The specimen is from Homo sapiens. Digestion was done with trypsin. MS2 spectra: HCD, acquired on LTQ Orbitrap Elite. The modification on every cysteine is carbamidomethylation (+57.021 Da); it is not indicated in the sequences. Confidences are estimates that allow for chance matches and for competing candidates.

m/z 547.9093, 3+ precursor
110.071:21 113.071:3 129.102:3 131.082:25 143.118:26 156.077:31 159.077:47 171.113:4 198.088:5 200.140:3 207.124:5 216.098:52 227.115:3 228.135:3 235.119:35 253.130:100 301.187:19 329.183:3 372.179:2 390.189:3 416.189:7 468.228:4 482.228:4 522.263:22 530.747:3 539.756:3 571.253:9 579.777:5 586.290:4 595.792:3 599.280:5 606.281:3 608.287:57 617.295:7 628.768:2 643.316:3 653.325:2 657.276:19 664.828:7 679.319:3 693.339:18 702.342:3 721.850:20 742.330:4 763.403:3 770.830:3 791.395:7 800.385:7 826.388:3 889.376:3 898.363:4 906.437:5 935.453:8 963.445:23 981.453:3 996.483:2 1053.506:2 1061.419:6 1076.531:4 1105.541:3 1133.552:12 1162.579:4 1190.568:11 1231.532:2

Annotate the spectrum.
110.071 → Imm-H
131.082 → a2+
143.118 → int(GI-CO)
156.077 → y1+
159.077 → b2+
171.113 → int(GI)
198.088 → b3-H2O+
216.098 → b3+
228.135 → int(GGI)
235.119 → y2-H2O+
253.130 → y2+
301.187 → a4+
329.183 → b4+
372.179 → y3-H2O+
390.189 → y3+
416.189 → int(GDSR)
522.263 → y9-H3PO4++
571.253 → y9++
579.777 → y10-H3PO4++
606.281 → y5-H3PO4+
608.287 → y11-H3PO4++
628.768 → y10++
657.276 → y11++
664.828 → y12-H3PO4++
693.339 → y13-H3PO4++
721.850 → y14-H3PO4++
742.330 → y13++
800.385 → y7-H3PO4+
898.363 → y7+

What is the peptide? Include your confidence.
TGGIGDSRPPS[Phospho]FHPH - firm, 98%

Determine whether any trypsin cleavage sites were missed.
The peptide contains none.

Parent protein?
Segment polarity protein dishevelled homolog DVL-3 (DVL3, Q92997), residues 106 to 120.

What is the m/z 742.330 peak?
m/z 742.330 = y13++; the last 13 residues (GIGDSRPPSFHPH), charge 2+.